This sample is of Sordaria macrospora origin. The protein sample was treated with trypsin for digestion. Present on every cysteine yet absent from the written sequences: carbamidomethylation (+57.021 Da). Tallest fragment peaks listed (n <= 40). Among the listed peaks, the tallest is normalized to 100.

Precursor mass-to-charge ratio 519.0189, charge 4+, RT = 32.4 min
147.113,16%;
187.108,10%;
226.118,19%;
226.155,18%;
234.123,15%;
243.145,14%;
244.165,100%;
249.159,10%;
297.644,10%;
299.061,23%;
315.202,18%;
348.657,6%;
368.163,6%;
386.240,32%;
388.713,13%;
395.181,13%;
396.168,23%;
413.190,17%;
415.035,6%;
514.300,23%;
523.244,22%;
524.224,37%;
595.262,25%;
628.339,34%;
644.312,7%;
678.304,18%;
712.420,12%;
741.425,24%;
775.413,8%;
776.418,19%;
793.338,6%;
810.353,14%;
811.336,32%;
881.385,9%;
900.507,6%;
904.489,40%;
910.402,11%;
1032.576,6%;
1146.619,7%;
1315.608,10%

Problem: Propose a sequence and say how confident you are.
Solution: QFHQATDVNKYINGAAAPK
Estimated confidence: high, 99%
Other candidates: none in contention

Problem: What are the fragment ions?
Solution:
y1+	147.113
y2+	244.165
y3+	315.202
y4+	386.240
y6+	514.300
y7+	628.339
y8+	741.425
y9+	904.489
y10+	1032.576
y11+	1146.619
b3+	413.190
y2-H2O+	226.155
b3-H2O+	395.181
b3-NH3+	396.168
b4-H2O+	523.244
b4-NH3+	524.224
b5-NH3+	595.262
b5-H2O++	297.644
b6-NH3++	348.657
b7-H2O+	810.353
b7-NH3+	811.336
b8-NH3+	910.402
b11-NH3+	1315.608
int NK	243.145